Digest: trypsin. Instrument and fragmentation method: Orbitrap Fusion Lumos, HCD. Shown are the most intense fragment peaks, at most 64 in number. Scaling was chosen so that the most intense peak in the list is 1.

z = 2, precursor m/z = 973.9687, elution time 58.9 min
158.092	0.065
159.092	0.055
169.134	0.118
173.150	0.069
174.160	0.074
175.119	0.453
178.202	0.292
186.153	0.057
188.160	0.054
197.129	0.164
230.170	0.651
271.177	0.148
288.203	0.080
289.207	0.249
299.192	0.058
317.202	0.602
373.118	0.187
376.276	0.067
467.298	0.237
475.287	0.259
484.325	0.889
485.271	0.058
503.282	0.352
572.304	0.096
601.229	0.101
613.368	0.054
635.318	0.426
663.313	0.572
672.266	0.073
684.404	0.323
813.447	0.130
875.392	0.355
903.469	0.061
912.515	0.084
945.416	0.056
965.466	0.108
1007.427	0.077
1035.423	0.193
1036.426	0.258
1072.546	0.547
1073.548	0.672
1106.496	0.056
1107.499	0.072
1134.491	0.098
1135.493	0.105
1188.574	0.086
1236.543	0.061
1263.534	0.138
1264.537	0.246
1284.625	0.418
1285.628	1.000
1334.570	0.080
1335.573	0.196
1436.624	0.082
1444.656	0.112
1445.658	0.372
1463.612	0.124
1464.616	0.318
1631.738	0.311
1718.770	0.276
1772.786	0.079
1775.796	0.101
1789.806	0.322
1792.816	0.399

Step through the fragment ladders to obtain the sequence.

The precursor sits at m/z 973.9687 with charge 2+, so the neutral mass is 1945.923 Da.

The y series goes from the C-terminus, and its starting value is water plus a proton (19.018):
y1 175.119: +156.101 = R
y2 288.203: +113.084 = L/I
y4 484.325: +196.122 = perhaps P + V (order unknown)
y5 613.368: +129.043 = E
y6 684.404: +71.036 = A
y7 813.447: +129.043 = E
y8 912.515: +99.068 = V
y9 1072.546: +160.031 = C(+57.02)
y11 1284.625: +212.079 = perhaps D + P (order unknown)
y12 1444.656: +160.031 = C(+57.02)
Interval from the last y ion to the full peptide (MH+): 502.27 = perhaps C(+57.02) + L/I, or S + W, after taking off the terminal +229.16 (order unknown)

b ladder as read from the N-terminus, with a proton (1.007) as the base:
b1 317.202: +316.195 = S with the terminal +229.16
b2 503.282: +186.080 = W
b3 663.313: +160.031 = C(+57.02)
b5 875.392: +212.079 = perhaps D + P (order unknown)
b6 1035.423: +160.031 = C(+57.02)
b7 1134.491: +99.068 = V
b8 1263.534: +129.043 = E
b9 1334.570: +71.036 = A
b10 1463.612: +129.042 = E

These singly charged ions give only part of the sequence: (tmt)-SWC(cam)[gap 212.079]C(cam)VEAE[gap 196.122]LR. Each L may be isoleucine.

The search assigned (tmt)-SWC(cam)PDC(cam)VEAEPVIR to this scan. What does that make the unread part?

Gap 212.079 -> PD (212.080)
Gap 196.122 -> PV (196.121)
Whole peptide: calculated 1945.923 Da, measured 1945.923.

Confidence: confident, 99%
Fragment assignments:
158.092  y1-NH3+
159.092  immonium W
169.134  int(PV-CO)
175.119  y1+
197.129  int(PV)
230.170  cleaved tag
271.177  y2-NH3+
288.203  y2+
289.207  a1+
317.202  b1+
373.118  int(C(cam)PD)
467.298  y4-NH3+
475.287  a2+
484.325  y4+
485.271  b2-H2O+
503.282  b2+
601.229  int(PDC(cam)VE)
613.368  y5+
635.318  a3+
663.313  b3+
672.266  int(PDC(cam)VEA)
684.404  y6+
813.447  y7+
875.392  b5+
912.515  y8+
1007.427  a6+
1035.423  b6+
1072.546  y9+
1073.548  y9+ isotope
1106.496  a7+
1107.499  a7+ isotope
1134.491  b7+
1135.493  b7+ isotope
1263.534  b8+
1284.625  y11+
1334.570  b9+
1444.656  y12+
1463.612  b10+